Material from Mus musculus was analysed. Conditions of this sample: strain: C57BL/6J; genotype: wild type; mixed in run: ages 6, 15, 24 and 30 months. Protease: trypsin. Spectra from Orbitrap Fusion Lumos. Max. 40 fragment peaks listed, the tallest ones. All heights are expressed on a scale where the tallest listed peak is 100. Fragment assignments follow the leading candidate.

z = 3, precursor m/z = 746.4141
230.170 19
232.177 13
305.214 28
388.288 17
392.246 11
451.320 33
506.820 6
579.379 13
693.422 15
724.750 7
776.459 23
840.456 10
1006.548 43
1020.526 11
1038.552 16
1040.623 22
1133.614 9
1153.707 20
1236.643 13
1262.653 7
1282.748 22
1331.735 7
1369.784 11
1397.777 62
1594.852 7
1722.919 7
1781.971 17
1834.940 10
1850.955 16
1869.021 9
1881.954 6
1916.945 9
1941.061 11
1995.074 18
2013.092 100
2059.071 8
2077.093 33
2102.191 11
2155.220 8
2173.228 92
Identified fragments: y1+ at 451.320; y2+ at 579.379; y3+ at 693.422; y4+ at 840.456; b1+ at 392.246; b4+ at 1040.623; b5+ at 1153.707; b6+ at 1282.748; b7+ at 1397.777; y4-CH4SO+ at 776.459; y6-CH4SO+ at 1020.526; y7-CH4SO+ at 1133.614; y8-CH4SO+ at 1262.653; b9-CH4SO+ at 1594.852; b10-CH4SO+ at 1722.919; a7+ at 1369.784; whole tag at 305.214
Sequence: [+304.2071]-SSK[+304.2071]ELEDM[+15.9949]NQK[+304.2071]
Estimated confidence: confident
PTMs: a TMTpro tag on the N-terminus, a TMTpro tag on K3, oxidation on M8 and a TMTpro tag on K11
Error: +0.6 ppm
Explained intensity: 39%
Bond coverage: 8 of 10
Protein: Troponin I, fast skeletal muscle (Tnni2, P13412)
Residues: 89-99
Protein's organism: Mus musculus
Neutral mass: 2236.220 Da
Order not shown by the fragments: S2-E4